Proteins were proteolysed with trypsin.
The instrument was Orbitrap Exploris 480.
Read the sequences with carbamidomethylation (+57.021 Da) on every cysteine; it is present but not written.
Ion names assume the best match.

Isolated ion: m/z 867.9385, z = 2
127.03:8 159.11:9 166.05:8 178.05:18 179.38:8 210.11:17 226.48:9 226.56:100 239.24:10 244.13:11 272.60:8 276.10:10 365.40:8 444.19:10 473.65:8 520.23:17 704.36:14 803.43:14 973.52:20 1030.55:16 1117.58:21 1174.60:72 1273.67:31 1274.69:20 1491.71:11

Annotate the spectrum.
y4 = 520.23 | y6 +AI = 704.36 | y7 +V = 803.43 | y9 +GI = 973.52 | y10 +G = 1030.55 | y11 +S = 1117.58 | y12 +G = 1174.60 | y13 +V = 1273.67 | b3 +SVG = 244.13 | b5-H2O = 444.19 | a2 = 159.11 | int(GAM[Oxidation]) = 276.10

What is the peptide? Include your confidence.
SVGAM[Oxidation]VGSGGIVAITEDR, 99%

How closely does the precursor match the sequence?
m/z calculated: 867.9382. Resulting error: +0.4 ppm.

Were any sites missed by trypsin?
There are none.